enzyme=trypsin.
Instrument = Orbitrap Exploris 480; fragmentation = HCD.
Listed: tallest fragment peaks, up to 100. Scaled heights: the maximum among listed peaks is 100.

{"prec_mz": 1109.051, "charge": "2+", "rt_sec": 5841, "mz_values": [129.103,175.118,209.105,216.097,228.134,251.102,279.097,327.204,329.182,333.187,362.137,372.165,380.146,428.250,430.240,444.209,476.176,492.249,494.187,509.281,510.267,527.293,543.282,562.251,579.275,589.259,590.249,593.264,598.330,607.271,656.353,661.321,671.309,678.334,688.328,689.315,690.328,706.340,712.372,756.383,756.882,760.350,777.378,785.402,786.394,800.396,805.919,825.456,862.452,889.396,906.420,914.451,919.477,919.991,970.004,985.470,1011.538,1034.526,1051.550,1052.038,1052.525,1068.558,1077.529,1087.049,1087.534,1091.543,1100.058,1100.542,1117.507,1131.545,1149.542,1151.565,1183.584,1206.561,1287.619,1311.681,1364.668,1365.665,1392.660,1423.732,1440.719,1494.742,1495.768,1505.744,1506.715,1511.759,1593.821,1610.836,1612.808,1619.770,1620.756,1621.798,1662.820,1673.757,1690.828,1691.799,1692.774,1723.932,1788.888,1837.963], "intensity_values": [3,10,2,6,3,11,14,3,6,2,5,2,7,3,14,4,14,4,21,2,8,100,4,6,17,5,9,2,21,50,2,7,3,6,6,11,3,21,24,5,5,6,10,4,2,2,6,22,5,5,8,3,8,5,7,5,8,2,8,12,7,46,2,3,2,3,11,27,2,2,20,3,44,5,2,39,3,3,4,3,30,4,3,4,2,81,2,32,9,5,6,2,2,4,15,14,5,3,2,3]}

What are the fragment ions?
{"175.118": "y1 +R", "333.187": "y3 +GT", "430.240": "y4 +P", "527.293": "y5 +P", "598.330": "y6 +A", "712.372": "y7 +N", "825.456": "y8 +L", "1011.538": "y9 +W", "1068.558": "y10 +G", "1183.584": "y11 +D", "1311.681": "y12 +K", "1440.719": "y13 +E", "1511.759": "y14 +A", "756.383": "y14^2", "1610.836": "y15 +V", "805.919": "y15^2", "1723.932": "y16 +L", "862.452": "y16^2", "1837.963": "y17 +N", "919.477": "y17^2", "970.004": "y18^2 +T", "279.097": "b2 +DY", "380.146": "b3 +T", "494.187": "b4 +N", "607.271": "b5 +L", "706.340": "b6 +V", "777.378": "b7 +A", "906.420": "b8 +E", "1034.526": "b9 +K", "1149.542": "b10 +D", "1206.561": "b11 +G", "1505.744": "b13 +WL", "1619.770": "b14 +N", "509.281": "y5-H2O", "510.267": "y5-NH3", "1494.742": "y14-NH3", "362.137": "b3-H2O", "476.176": "b4-H2O", "589.259": "b5-H2O", "590.249": "b5-NH3", "688.328": "b6-H2O", "689.315": "b6-NH3", "760.350": "b7-NH3", "889.396": "b8-NH3", "1131.545": "b10-H2O", "251.102": "a2", "579.275": "a5", "1100.058": "precursor-H2O^2", "1100.542": "precursor-NH3^2", "216.097": "internal TN", "228.134": "internal NL", "327.204": "internal NLV", "329.182": "internal TNL", "428.250": "internal TNLV", "444.209": "internal AEKD", "492.249": "internal YTNL", "756.882": "y14^2 isotope"}

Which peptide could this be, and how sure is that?
1) DYTNLVAEKDGWLNAPPGTR, 0.99

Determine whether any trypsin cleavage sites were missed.
The count is 1, after K9.

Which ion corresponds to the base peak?
It is y5 at m/z 527.293: the last 5 residues (PPGTR), charge 1+.